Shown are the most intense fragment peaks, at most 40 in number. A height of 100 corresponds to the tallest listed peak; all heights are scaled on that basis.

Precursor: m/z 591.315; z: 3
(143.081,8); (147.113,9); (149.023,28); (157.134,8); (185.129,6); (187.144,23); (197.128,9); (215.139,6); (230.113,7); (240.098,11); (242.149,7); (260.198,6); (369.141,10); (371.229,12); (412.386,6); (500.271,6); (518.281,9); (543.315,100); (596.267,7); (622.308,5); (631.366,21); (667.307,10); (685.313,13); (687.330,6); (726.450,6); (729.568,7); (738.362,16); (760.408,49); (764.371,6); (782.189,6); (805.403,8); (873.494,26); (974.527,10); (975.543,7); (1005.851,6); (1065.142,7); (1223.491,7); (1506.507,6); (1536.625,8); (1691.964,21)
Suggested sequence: QQEVEAITLELEELK
Match probability: 0.99
Modifications: none | Molecular formula: C77H130N18O29 | Calculated monoisotopic mass: 1770.9251 Da | Bond coverage: 7 of 14 | Observed mass: 1770.923 Da | Order not shown by the fragments: Q1-A6, I7-T8
Peak assignments: 147.113 [y1], 260.198 [y2], 518.281 [y4], 631.366 [y5], 760.408 [y6], 873.494 [y7], 685.313 [b6], 371.229 [y3-H2O], 500.271 [y4-H2O], 240.098 [b2-NH3], 369.141 [b3-NH3], 596.267 [b5-H2O], 667.307 [b6-H2O]

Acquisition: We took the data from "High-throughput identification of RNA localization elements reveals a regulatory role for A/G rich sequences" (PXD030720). The material is from Mus musculus. Sample details: material: RNA pull-down eluate from differentiated neuronal cell lysate; extract: desthiobiotinylated RNA affinity purification. The proteins were cleaved with trypsin. For these measurements the instrument was Q Exactive HF. These are deconvoluted peaks, so an ion of higher charge, the precursor included, can appear at its 1+ m/z.